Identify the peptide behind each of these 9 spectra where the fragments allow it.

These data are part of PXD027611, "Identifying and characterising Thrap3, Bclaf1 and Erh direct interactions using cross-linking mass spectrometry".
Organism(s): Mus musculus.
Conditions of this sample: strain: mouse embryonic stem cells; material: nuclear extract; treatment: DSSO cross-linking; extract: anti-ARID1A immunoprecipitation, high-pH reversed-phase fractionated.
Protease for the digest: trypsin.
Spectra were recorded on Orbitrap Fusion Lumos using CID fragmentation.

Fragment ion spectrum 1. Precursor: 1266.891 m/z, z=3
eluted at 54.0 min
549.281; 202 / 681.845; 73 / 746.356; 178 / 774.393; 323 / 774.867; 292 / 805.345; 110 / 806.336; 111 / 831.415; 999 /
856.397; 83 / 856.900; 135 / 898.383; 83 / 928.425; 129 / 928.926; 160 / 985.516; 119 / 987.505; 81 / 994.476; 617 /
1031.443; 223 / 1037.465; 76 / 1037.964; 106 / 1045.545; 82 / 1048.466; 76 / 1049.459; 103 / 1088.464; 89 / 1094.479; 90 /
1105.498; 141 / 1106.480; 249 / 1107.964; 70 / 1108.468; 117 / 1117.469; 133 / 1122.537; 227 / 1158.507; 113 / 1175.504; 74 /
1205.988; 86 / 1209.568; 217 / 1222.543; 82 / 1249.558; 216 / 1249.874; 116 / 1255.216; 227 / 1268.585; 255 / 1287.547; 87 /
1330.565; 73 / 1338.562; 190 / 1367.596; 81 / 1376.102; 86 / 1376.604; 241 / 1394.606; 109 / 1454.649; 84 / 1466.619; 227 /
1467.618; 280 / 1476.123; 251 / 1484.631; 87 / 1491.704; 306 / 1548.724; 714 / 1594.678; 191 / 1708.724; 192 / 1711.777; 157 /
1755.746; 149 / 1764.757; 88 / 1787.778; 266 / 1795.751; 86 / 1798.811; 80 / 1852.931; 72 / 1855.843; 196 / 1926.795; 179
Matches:
* QPSGGQMHS[-18.0106]GVGSYQQNSMGSYGPQGSQYGPQGGYPR 0.55
* QPS[-18.0106]GGQMHSGVGSYQQNSMGSYGPQGSQYGPQGGYPR 0.25
Marked peaks for the first candidate: 549.281 y5; 746.356 y14^2+; 774.393 y7; 774.867 y15^2+; 805.345 b8-H2O; 806.336 b8-NH3; 831.415 y8; 856.397 y16^2+; 856.900 y16^2+ M+1; 898.383 b18-NH3^2+; 928.425 y18^2+; 928.926 y18^2+ M+1; 994.476 y9; 1031.443 b11-NH3; 1037.465 y20^2+; 1037.964 y20^2+ M+1; 1048.466 b11; 1088.464 b12-NH3; 1094.479 y21^2+; 1105.498 b12; 1117.469 b22-NH3^2+; 1122.537 y10; 1158.507 y22^2+; 1175.504 b13-NH3; 1209.568 y11; 1222.543 y23^2+; 1249.558 y12-NH3; 1330.565 b27-NH3^2+; 1338.562 b14-NH3; 1367.596 y26-NH3^2+; 1376.102 y26^2+; 1376.604 y26^2+ M+1; 1466.619 b15-NH3; 1467.618 b15-NH3 M+1; 1476.123 b29-NH3^2+; 1484.631 b29^2+; 1491.704 y14; 1548.724 y15; 1594.678 b16-NH3; 1708.724 b17-NH3; 1711.777 y16; 1755.746 b35-NH3^2+; 1795.751 b18-NH3; 1798.811 y17; 1855.843 y18; 1926.795 b19-NH3

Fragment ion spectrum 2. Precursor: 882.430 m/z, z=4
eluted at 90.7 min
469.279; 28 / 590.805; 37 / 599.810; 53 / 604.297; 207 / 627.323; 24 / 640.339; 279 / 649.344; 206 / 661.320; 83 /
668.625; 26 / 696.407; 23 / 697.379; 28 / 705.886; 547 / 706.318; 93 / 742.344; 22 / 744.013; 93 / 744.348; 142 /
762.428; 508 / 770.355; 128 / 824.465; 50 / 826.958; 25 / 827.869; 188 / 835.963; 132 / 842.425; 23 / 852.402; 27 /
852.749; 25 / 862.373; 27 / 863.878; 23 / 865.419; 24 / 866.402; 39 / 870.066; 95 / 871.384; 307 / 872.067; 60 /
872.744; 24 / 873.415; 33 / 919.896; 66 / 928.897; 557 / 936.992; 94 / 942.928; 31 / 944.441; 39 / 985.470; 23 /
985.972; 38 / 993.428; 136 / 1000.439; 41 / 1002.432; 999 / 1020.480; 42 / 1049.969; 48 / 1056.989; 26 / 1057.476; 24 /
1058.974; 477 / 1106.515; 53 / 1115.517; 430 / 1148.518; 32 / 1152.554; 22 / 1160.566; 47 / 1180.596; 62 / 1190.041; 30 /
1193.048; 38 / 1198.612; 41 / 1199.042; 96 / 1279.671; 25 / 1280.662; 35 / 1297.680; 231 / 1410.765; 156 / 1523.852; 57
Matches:
* AGGLGLNLQSADTVIIFDSDW[+31.9898]NPHQDLQAQDR 0.40
Marked peaks: 469.279 b6; 604.297 y10^2+; 661.320 y11^2+; 668.625 y16^3+; 696.407 b8; 706.318 y17^3+; 744.013 y18^3+; 744.348 y18^3+ M+1; 770.355 y12^2+; 824.465 b9; 827.869 y13^2+; 862.373 y14-H2O^2+; 871.384 y14^2+; 872.744 y22^3+; 919.896 y15-H2O^2+; 928.897 y15^2+; 944.441 y24^3+; 993.428 y16-H2O^2+; 1002.432 y16^2+; 1049.969 y17-H2O^2+; 1058.974 y17^2+; 1106.515 y18-H2O^2+; 1115.517 y18^2+; 1152.554 y31^3+; 1180.596 b13-H2O; 1198.612 b13; 1279.671 b14-H2O; 1280.662 b14-NH3; 1297.680 b14; 1410.765 b15; 1523.852 b16

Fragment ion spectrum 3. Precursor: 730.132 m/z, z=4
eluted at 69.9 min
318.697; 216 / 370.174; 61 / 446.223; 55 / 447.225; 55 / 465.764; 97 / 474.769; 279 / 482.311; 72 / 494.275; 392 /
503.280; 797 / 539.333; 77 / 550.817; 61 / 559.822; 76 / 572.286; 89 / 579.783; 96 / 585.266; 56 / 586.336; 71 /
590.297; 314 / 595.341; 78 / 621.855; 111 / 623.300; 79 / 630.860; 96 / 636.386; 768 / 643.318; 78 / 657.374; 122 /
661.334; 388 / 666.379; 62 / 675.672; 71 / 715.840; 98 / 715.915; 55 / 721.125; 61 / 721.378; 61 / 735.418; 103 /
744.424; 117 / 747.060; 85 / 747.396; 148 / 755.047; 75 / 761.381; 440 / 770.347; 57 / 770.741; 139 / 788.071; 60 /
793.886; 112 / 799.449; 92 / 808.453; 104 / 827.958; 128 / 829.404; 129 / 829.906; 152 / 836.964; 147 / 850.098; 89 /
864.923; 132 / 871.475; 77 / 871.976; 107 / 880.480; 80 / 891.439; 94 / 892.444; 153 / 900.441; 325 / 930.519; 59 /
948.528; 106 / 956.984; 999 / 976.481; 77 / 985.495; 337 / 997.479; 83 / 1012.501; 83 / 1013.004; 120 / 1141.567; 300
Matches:
* AGFQSVAPSGGAGASGGAGVAAALGPGGTPGPPVR[+14.0157] 0.35
Marked peaks: 318.697 y6^2+; 370.174 internal-PSGGA; 465.764 y10-H2O^2+; 474.769 y10^2+; 482.311 y4; 494.275 y11-H2O^2+; 503.280 y11^2+; 539.333 y5; 550.817 y12-H2O^2+; 559.822 y12^2+; 572.286 b6-H2O; 586.336 y13-H2O^2+; 590.297 b6; 595.341 y13^2+; 621.855 y14-H2O^2+; 630.860 y14^2+; 636.386 y6; 643.318 b7-H2O; 657.374 y15-H2O^2+; 661.334 b7; 666.379 y15^2+; 715.915 y16^2+; 735.418 y17-H2O^2+; 744.424 y17^2+; 799.449 y19-H2O^2+; 808.453 y19^2+; 827.958 y20-H2O^2+; 836.964 y20^2+; 871.475 y21-H2O^2+; 871.976 y21-NH3^2+; 880.480 y21^2+; 930.519 y10-H2O; 948.528 y10

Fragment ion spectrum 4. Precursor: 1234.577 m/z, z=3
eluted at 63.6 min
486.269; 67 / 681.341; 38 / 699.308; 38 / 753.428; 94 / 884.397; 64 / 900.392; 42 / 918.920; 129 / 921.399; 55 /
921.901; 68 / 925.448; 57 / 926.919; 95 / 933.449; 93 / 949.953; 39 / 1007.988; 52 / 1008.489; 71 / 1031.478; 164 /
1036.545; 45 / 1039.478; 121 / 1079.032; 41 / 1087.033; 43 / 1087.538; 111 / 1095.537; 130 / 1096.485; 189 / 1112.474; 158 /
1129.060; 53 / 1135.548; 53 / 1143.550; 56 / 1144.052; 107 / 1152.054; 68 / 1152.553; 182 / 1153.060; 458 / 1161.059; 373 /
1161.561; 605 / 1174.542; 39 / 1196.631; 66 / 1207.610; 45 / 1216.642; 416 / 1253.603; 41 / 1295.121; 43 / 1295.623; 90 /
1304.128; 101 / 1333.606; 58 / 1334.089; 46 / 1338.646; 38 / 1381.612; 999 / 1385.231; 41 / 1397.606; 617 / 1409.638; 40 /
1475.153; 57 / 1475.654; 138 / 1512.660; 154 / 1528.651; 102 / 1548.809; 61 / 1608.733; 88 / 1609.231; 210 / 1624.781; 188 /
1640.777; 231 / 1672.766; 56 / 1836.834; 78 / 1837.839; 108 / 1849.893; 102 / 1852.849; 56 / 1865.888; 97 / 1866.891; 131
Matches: no confident match

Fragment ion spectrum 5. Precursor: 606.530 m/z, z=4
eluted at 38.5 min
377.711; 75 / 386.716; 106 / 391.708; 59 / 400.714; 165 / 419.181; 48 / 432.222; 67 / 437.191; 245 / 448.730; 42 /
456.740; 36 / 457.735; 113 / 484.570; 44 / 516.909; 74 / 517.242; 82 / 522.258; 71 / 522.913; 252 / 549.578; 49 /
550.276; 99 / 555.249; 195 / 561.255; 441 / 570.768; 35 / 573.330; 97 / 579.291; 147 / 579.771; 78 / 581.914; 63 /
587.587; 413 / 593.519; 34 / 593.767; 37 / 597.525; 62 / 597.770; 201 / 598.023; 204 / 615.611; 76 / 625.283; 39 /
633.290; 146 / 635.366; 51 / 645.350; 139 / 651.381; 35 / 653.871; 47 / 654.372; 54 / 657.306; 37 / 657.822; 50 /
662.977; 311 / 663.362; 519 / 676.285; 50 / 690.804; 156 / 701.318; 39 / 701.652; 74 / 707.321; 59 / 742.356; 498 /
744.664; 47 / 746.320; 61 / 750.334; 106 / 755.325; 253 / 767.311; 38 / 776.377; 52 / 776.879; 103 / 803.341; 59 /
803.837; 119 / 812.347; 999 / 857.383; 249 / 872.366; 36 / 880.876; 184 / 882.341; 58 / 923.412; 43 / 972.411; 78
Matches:
* [+27.9949]-HRDLLHNEDRHDDYFQER 0.85
Marked peaks: 391.708 b6-H2O^2+; 400.714 b6^2+; 419.181 b3-H2O; 432.222 y3; 437.191 b3; 448.730 b7-H2O^2+; 457.735 b7^2+; 484.570 b11^3+; 522.258 b8^2+; 522.913 b12^3+; 550.276 b4; 561.255 b13^3+; 570.768 b9-H2O^2+; 579.291 y4; 579.771 b9^2+; 587.587 y13^3+; 615.611 b14^3+; 625.283 y14^3+; 633.290 y9^2+; 635.366 a5; 645.350 b5-H2O; 657.822 b10^2+; 662.977 y15^3+; 663.362 b5; 690.804 y10^2+; 701.318 y16^3+; 701.652 y16^3+ M+1; 707.321 b16^3+; 742.356 y5; 746.320 y11-H2O^2+; 750.334 b17^3+; 755.325 y11^2+; 803.341 y12-H2O^2+; 803.837 y12-NH3^2+; 812.347 y12^2+; 857.383 y6; 872.366 y13-NH3^2+; 880.876 y13^2+; 972.411 y7

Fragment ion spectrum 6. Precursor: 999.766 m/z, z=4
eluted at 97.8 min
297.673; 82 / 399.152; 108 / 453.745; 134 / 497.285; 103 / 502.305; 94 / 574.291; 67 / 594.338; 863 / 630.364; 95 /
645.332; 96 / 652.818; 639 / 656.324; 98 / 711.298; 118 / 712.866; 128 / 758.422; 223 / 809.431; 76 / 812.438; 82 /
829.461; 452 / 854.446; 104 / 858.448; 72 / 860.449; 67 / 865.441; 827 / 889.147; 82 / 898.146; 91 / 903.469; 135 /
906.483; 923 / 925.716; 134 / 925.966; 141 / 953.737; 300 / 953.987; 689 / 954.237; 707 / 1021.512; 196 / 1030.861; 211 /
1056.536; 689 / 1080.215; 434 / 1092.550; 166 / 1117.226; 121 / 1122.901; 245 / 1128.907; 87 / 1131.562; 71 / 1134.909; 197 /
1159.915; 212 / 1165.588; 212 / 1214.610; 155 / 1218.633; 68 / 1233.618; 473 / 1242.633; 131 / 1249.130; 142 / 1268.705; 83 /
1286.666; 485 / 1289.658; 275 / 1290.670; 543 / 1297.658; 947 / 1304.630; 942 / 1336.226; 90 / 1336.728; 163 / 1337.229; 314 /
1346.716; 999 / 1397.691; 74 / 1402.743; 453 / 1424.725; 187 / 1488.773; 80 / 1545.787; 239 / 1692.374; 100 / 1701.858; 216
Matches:
* ALIGFQQAPFSELPPPIHVLQESGLPDADPSQPPGAPR with a sodium ion in place of a proton (+21.982 Da); the site is not settled 0.40
Marked peaks: 297.673 y6^2+; 399.152 internal-PDAD; 453.745 y9^2+; 497.285 y5; 502.305 b5; 574.291 internal-PFSEL; 594.338 y6; 630.364 b6; 652.818 y13^2+; 758.422 b7; 809.431 y8; 812.438 b8-NH3; 829.461 b8; 865.441 y25^3+; 906.483 y9; 953.737 y36^4+; 953.987 y36^4+ M+1; 954.237 y36^4+ M+2; 1021.512 y10; 1056.536 y30^3+; 1080.215 y31^3+; 1092.550 y11; 1122.901 y32^3+; 1165.588 y33^3+; 1214.610 y34^3+; 1233.618 y35^3+; 1249.130 y24^2+; 1289.658 b12; 1297.658 y25^2+; 1304.630 y13; 1346.716 b25^2+; 1402.743 b13; 1545.787 b29^2+; 1701.858 b32^2+

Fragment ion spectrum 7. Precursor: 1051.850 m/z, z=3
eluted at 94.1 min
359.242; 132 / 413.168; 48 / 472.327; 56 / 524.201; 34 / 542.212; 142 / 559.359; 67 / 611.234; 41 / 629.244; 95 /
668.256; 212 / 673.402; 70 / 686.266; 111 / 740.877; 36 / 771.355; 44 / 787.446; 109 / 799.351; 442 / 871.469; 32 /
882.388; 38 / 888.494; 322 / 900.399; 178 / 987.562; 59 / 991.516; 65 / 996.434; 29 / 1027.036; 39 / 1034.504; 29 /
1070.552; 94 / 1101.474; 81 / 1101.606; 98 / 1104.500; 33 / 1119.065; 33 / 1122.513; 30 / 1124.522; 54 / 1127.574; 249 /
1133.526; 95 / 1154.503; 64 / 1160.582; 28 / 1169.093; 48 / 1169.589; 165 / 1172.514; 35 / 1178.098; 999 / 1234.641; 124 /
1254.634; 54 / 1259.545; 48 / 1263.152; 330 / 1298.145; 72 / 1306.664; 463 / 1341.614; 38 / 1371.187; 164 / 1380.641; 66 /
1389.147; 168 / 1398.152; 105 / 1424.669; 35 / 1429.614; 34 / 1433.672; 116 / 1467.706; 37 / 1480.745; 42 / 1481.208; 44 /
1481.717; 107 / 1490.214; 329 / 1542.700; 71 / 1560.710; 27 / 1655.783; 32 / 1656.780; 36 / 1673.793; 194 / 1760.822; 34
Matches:
* Q[-17.0265]TAEESGITNSASSTLLSEYNVTNNSIALR 0.70
Marked peaks: 359.242 y3; 413.168 b4; 472.327 y4; 524.201 b5-H2O; 542.212 b5; 559.359 y5; 611.234 b6-H2O; 629.244 b6; 668.256 b7-H2O; 673.402 y6; 686.266 b7; 740.877 y13^2+; 771.355 a8; 787.446 y7; 799.351 b8; 871.469 y8-NH3; 882.388 b9-H2O; 888.494 y8; 900.399 b9; 987.562 y9; 991.516 y18^2+; 996.434 b10-H2O; 1027.036 y19^2+; 1070.552 y20^2+; 1101.474 b11; 1101.606 y10; 1119.065 y21-NH3^2+; 1127.574 y21^2+; 1154.503 b12-H2O; 1169.093 y22-H2O^2+; 1169.589 y22-NH3^2+; 1172.514 b12; 1178.098 y22^2+; 1234.641 y23^2+; 1254.634 y24-NH3^2+; 1259.545 b13; 1263.152 y24^2+; 1298.145 y25-NH3^2+; 1306.664 y25^2+; 1371.187 y26^2+; 1429.614 b15-H2O; 1480.745 y13; 1542.700 b16-H2O; 1560.710 b16; 1655.783 b17-H2O; 1656.780 b17-NH3; 1673.793 b17; 1760.822 b18

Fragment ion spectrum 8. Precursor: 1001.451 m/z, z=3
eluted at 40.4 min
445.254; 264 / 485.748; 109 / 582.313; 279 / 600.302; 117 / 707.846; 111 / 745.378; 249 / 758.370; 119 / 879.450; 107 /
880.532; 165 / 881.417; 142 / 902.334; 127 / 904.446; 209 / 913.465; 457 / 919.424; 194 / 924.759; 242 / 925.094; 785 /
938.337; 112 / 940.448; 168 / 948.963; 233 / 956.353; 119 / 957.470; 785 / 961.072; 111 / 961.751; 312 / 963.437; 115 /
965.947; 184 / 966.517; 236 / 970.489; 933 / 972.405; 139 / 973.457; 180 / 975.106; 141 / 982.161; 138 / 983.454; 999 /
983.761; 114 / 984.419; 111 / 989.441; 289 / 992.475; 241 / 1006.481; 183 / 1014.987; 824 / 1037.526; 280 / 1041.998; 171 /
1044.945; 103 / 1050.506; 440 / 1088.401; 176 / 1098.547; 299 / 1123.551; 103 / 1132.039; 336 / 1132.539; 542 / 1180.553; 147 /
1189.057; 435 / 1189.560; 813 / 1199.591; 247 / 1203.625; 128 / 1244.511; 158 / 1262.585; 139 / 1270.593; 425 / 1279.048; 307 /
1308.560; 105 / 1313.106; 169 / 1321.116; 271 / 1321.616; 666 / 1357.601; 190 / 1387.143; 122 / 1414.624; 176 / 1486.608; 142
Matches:
* NDMTYNYAN[+0.9840]RQNTGSATQGPAYHGVNR selected as M+1 0.85
Marked peaks: 445.254 y4; 485.748 y9^2+; 582.313 y5; 600.302 y11^2+; 707.846 y14^2+; 745.378 y6; 758.370 y15^2+; 902.334 b7; 913.465 y8; 924.759 y25^3+; 925.094 y25^3+ M+1; 948.963 y18-NH3^2+; 956.353 b8-NH3; 957.470 y18^2+; 970.489 y9; 1006.481 y19-NH3^2+; 1014.987 y19^2+; 1041.998 y20-NH3^2+; 1044.945 b19^2+; 1050.506 y20^2+; 1088.401 b9; 1098.547 y10; 1132.039 y21^2+; 1132.539 y21^2+ M+1; 1180.553 y22-NH3^2+; 1189.057 y22^2+; 1189.560 y22^2+ M+1; 1199.591 y11; 1244.511 b10; 1270.593 y23^2+; 1279.048 b23^2+; 1321.116 y24^2+; 1321.616 y24^2+ M+1; 1486.608 b12

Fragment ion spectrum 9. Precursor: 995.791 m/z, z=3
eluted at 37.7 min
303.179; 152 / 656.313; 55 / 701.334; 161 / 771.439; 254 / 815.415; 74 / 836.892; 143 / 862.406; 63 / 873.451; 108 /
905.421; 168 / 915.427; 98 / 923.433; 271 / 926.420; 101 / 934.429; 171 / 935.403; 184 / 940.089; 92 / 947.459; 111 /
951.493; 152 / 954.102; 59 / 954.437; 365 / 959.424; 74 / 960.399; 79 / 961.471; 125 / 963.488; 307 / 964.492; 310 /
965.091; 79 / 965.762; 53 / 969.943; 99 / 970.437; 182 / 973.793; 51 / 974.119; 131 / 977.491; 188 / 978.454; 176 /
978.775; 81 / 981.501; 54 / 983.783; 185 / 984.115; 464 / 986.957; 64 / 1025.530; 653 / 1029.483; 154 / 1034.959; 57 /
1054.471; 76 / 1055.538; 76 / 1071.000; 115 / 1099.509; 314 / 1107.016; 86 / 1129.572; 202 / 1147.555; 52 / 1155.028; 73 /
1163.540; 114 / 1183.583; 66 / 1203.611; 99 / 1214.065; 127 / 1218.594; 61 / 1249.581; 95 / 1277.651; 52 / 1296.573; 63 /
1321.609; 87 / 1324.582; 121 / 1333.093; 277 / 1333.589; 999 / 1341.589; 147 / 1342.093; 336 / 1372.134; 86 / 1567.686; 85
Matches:
* QNTGSATQGPAYHGVN[+0.9840]RTDEMLHTDQR 0.98
Marked peaks: 303.179 y2; 656.313 y5; 701.334 y11^2+; 836.892 y14^2+; 905.421 y15^2+; 969.943 b19-H2O^2+; 970.437 b19-NH3^2+; 986.957 y16^2+; 1029.483 y8; 1034.959 b20-NH3^2+; 1071.000 y18^2+; 1099.509 y19^2+; 1155.028 y20-NH3^2+; 1163.540 y20^2+; 1214.065 y21^2+; 1249.581 y22^2+; 1296.573 b13-NH3; 1321.609 y24^2+; 1333.093 b25-H2O^2+; 1333.589 b25-NH3^2+; 1342.093 b25^2+; 1372.134 y25^2+; 1567.686 b16-NH3